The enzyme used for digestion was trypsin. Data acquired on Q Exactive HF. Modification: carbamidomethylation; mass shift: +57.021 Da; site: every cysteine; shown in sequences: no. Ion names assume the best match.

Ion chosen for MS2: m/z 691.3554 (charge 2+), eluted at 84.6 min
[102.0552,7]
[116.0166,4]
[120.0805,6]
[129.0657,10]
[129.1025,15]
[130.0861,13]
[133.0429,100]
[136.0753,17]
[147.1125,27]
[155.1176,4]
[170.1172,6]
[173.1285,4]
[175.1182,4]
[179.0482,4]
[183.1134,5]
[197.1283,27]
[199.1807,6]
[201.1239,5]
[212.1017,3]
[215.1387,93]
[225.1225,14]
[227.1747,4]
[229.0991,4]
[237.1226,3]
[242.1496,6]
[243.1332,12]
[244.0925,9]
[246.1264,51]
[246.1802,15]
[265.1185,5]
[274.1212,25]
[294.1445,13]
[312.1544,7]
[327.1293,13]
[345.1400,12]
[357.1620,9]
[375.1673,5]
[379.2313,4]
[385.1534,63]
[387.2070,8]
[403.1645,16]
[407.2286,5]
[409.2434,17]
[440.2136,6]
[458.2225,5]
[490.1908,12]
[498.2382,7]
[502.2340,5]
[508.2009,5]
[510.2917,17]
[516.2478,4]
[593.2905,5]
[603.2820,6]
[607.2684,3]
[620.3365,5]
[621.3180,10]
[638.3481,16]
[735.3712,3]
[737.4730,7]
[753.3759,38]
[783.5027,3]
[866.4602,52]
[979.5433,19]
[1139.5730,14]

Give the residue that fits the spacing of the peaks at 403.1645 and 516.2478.
The residue mass of leucine or isoleucine (L/I) is 113.0841, which matches the gap of 113.0833.

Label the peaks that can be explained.
imm(C(cam)) (133.0429); a2 (215.1387); b3-H2O (385.1534); y7 (866.4602); int(IC-CO) (246.1264); y6 (753.3759); y1 (147.1125); int(IC) (274.1212); y8 (979.5433); y4 (510.2917); y3 (409.2434); imm(Y) (136.0753); y5 (638.3481); b3 (403.1645); y2 (246.1802); y1-H2O (129.1025); y9 (1139.5730); b2-H2O (225.1225); y1-NH3 (130.0861); int(DQT-H2O) (327.1293); b2 (243.1332); int(DQT) (345.1400); y5-NH3 (621.3180); int(DQ) (244.0925); int(ICL) (387.2070); a1 (102.0552); b4-H2O (498.2382); int(LL-CO) (199.1807); int(TY) (265.1185); a3 (375.1673); y5-H2O (620.3365); int(LDQT) (458.2225); int(CLLD) (502.2340); int(DQTY) (508.2009); int(LL) (227.1747); b4 (516.2478); y6-H2O (735.3712); int(TY-CO) (237.1226)

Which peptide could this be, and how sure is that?
EICLLDQTYVK (99%)